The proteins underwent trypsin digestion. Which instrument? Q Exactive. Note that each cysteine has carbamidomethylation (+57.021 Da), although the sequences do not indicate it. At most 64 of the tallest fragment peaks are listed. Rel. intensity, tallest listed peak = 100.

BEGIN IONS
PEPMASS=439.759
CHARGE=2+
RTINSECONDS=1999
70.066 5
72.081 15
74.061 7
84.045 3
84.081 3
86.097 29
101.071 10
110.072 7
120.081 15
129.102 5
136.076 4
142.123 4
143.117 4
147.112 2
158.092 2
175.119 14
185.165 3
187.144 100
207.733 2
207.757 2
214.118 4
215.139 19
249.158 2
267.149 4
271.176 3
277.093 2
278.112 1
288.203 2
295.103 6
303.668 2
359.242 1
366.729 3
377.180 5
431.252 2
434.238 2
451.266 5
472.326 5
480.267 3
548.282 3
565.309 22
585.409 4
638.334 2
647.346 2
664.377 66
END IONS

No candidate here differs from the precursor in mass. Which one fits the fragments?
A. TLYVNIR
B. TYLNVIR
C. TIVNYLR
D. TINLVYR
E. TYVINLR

C: TIVNYLR.

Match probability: 99%
Ions assigned: 175.119 [y1], 288.203 [y2], 451.266 [y3], 565.309 [y4], 664.377 [y5], 215.139 [b2], 158.092 [y1-NH3], 271.176 [y2-NH3], 434.238 [y3-NH3], 548.282 [y4-NH3], 647.346 [y5-NH3], 74.061 [a1], 187.144 [a2], 214.118 [internal-VN], 278.112 [internal-NY], 377.180 [internal-VNY], 72.081 [imm(V)], 86.097 [imm(L/I)], 136.076 [imm(Y)]